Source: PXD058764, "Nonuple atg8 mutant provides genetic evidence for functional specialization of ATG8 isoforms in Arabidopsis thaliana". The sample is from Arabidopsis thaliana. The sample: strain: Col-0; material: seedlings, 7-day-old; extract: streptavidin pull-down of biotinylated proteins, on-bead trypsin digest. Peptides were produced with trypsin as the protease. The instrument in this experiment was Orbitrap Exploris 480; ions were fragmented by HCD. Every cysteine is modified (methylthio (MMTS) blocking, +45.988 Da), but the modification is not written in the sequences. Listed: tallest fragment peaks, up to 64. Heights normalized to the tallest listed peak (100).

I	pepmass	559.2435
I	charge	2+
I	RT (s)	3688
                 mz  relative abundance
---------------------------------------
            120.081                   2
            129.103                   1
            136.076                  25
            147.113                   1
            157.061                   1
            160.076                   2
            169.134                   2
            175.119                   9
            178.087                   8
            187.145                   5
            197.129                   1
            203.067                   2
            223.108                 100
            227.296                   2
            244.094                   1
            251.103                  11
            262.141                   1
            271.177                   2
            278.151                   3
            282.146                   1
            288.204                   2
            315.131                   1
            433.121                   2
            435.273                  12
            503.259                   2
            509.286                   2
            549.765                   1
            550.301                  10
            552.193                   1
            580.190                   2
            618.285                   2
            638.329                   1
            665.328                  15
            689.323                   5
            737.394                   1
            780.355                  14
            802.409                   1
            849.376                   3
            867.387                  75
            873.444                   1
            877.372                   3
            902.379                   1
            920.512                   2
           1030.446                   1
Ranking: {"SYSDDDFIR": 0.99}
Theoretical neutral mass: 1116.4724 Da
Explained intensity: 83%
Cleavages seen: 8 of 8
Neutral mass: 1116.472 Da
Stretches of unproven order: none
Ion assignments:
175.119 y1
288.204 y2
435.273 y3
550.301 y4
665.328 y5
780.355 y6
867.387 y7
1030.446 y8
251.103 b2
271.177 y2-17
849.376 y7-18
223.108 a2
203.067 int(SD)
433.121 int(SDDD)
120.081 imm F
136.076 imm Y